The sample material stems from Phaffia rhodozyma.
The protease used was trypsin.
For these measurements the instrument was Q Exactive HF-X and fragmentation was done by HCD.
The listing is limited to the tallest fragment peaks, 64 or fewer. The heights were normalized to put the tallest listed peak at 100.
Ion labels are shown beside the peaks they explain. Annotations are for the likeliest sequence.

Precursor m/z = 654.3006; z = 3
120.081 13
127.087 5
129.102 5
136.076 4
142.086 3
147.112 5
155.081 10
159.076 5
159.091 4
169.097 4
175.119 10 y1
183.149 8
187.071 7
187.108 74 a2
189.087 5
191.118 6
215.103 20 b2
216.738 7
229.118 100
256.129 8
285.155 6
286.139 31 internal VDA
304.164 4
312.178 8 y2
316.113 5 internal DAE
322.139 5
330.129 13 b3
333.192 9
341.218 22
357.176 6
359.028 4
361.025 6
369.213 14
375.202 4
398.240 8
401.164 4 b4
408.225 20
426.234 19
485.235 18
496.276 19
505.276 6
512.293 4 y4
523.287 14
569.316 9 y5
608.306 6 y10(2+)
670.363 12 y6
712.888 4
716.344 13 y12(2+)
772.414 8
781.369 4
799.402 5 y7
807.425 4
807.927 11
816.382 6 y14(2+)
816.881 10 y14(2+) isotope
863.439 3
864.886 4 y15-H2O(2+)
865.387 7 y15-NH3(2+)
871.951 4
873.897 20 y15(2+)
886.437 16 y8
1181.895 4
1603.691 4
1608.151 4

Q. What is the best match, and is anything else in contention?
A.
- DVDAESESK[GG]SETGSIHR | almost certain, 99%

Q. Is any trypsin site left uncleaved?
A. Missed cleavages: none.

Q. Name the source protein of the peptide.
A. Vacuolar assembly/sorting protein VPS9 (A0A0F7STD1), residues 419 to 435.

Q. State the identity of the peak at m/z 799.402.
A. The peak at m/z 799.402 comes from y7, that is, the last 7 residues (ETGSIHR), charge 1+.